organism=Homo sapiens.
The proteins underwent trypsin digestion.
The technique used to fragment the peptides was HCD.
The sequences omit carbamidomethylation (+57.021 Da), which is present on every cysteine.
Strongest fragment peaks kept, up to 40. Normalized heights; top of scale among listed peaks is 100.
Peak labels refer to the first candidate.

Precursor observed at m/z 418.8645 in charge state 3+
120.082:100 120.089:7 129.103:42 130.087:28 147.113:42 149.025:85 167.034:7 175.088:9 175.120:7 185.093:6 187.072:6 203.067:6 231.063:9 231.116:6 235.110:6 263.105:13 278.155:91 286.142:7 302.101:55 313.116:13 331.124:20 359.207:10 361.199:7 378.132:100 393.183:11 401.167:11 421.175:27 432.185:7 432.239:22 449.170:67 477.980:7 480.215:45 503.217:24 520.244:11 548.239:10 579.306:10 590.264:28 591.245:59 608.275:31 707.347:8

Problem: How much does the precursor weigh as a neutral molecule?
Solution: Taking the proton mass 1.00728 off the m/z and then multiplying by 3 gives 1253.572 Da.

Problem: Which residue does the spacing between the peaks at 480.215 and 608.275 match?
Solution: Here the gap is 128.060, a match for glutamine (Q) with its residue mass of 128.059.

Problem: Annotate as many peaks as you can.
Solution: 147.113 [y1], 278.155 [y2], 393.183 [y3], 480.215 [y4], 608.275 [y5], 707.347 [y6], 263.105 [b2], 378.132 [b3], 449.170 [b4], 548.239 [b5], 129.103 [y1-H2O], 130.087 [y1-NH3], 590.264 [y5-H2O], 591.245 [y5-NH3], 235.110 [a2], 421.175 [a4], 520.244 [a5], 187.072 [DA internal], 203.067 [SD internal], 231.063 [DD internal], 286.142 [DAV internal], 302.101 [DDA internal], 313.116 [QSD-H2O internal], 331.124 [QSD internal], 401.167 [DDAV internal], 120.082 [imm. F]

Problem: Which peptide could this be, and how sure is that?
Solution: FDDAVVQSDMK
Reliability: 99%

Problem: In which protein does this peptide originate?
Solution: Heat shock cognate 71 kDa protein (HSPA8, P11142), residues 78 to 88.